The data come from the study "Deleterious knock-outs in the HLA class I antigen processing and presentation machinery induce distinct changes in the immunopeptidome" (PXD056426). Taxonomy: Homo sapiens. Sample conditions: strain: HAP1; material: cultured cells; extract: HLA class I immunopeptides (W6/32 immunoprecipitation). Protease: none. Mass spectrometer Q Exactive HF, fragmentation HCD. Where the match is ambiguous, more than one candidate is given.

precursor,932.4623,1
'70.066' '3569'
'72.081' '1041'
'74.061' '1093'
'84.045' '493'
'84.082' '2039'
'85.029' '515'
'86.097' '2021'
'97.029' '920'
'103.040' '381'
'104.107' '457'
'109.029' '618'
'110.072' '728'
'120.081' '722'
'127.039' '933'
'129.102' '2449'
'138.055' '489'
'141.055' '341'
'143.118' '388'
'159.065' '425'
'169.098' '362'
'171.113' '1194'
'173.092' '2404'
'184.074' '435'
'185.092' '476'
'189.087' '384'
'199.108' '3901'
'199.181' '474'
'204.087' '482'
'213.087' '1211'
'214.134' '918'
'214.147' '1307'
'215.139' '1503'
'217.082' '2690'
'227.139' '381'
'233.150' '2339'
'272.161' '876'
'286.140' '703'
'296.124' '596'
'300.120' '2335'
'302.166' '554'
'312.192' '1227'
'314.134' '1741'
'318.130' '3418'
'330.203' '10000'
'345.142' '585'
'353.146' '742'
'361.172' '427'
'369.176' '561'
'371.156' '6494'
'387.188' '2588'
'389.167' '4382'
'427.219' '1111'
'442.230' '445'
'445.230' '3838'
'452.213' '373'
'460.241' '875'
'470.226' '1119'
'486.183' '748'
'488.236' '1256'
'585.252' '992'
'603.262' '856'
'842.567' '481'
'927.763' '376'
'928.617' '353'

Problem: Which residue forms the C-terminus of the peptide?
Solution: The residue is leucine or isoleucine (L/I).

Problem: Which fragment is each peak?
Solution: y2 +TL 233.150, y3 +P 330.203, y4 +D 445.230, b2 +SE 217.082, b3 +T 318.130, b4 +A 389.167, b5 +V 488.236, b6 +D 603.262, y2-H2O 215.139, y3-H2O 312.192, y4-H2O 427.219, b4-H2O 371.156, b5-H2O 470.226, b6-H2O 585.252, a2 189.087, a4 361.172, a5 460.241, internal AV-CO 143.118, internal AV 171.113, internal TA 173.092, internal DP-CO 185.092, internal PT 199.108, internal DP 213.087, internal TAV 272.161, internal AVD 286.140, internal DPT-H2O 296.124, internal DPT 314.134, internal TAVD 387.188, imm P 70.066, imm V 72.081, imm T 74.061, imm E-H2O 84.045, imm L/I 86.097

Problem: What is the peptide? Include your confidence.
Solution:
  SETAVDPTL (prob. 0.99)

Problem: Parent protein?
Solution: Intermembrane lipid transfer protein VPS13A (VPS13A, Q96RL7), residues 473 to 481.

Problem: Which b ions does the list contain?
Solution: b2, b3, b4, b5 and b6.

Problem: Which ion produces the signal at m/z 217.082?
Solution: At m/z 217.082: b2, corresponding to the first 2 residues (SE), charge 1+.

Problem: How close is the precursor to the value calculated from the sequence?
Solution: The deviation from the calculated m/z of 932.4571 is +5.6 ppm.